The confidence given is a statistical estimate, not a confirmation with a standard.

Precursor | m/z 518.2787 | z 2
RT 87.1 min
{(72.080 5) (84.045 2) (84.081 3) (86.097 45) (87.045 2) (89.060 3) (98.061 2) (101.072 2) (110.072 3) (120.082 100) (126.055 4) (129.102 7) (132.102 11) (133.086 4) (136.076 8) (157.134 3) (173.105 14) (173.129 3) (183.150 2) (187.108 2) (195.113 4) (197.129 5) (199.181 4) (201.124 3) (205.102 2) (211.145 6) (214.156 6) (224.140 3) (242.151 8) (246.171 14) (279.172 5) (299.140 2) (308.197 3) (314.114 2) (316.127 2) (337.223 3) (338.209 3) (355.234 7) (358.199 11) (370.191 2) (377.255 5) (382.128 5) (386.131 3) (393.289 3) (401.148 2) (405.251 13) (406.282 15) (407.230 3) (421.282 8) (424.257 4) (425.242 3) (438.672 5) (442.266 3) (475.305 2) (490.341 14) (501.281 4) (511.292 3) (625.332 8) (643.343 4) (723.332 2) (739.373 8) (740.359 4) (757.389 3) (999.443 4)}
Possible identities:
  QLLSSNNFL, probability 0.99
Formula: C46H74N12O15
Calculated mass: 1034.5397 Da
Precursor mass error: +3.1 ppm
Backbone bonds with an ion: 6 of 8
From protein: HEAT repeat-containing protein 1 (HEATR1, Q9H583)
Protein positions: 1523-1531
Organism: Homo sapiens
Explained peaks: Imm-Q-17 = 84.045, Imm-L/I = 86.097, a1 = 101.072, Imm-F = 120.082, y1 = 132.102, int. LS-28 = 173.129, int. LS = 201.124, a2 = 214.156, b2-18 = 224.140, b2 = 242.151, y2 = 279.172, int. SNN = 316.127, b3-18 = 337.223, b3-17 = 338.209, b3 = 355.234, b4-18 = 424.257, b4-17 = 425.242, b4 = 442.266, b5-18 = 511.292, b6-18 = 625.332, b6 = 643.343, b7-18 = 739.373, b7-17 = 740.359, b7 = 757.389

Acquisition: Sampled organism(s): Homo sapiens. Sample conditions: extract: MHC class I immunoprecipitated peptides. Undigested sample; no protease applied. Run on orbitrap.